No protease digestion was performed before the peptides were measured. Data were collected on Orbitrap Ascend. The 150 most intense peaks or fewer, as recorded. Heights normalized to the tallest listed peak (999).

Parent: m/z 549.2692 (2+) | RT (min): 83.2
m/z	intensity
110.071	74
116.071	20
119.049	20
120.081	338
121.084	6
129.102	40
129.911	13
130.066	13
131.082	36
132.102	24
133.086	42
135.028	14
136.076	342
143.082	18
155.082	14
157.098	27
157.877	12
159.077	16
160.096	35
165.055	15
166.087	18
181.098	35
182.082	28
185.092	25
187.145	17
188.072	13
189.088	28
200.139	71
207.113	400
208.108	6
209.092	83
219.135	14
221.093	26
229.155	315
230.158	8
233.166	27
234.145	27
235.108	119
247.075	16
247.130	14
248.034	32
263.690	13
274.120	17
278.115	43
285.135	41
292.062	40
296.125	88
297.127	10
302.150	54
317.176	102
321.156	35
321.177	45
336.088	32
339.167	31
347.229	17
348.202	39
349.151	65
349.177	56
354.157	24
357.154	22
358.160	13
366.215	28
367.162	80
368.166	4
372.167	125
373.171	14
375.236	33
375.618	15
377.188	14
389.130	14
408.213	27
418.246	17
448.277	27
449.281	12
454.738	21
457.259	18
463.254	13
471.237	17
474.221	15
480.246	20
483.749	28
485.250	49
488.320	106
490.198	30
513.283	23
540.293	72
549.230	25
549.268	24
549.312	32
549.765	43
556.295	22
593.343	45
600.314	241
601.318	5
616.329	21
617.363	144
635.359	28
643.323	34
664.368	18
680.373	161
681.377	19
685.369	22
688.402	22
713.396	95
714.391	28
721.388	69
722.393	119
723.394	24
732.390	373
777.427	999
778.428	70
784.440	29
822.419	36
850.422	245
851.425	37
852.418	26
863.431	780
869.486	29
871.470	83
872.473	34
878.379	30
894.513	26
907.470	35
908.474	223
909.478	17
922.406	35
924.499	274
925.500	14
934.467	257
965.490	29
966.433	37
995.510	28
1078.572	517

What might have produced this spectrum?
YAMDELRSL [very high]

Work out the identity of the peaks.
863.431: y7; 207.113: a2; 732.390: y6; 136.076: immonium Y; 934.467: y8; 617.363: y5; 235.108: b2; 488.320: y4; 966.433: b8; 375.236: y3; 549.268: p++; 132.102: y1; 219.135: y2; 358.160: internal DEL

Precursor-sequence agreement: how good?
The mass error is +1.4 ppm, as the calculated m/z is 549.2684.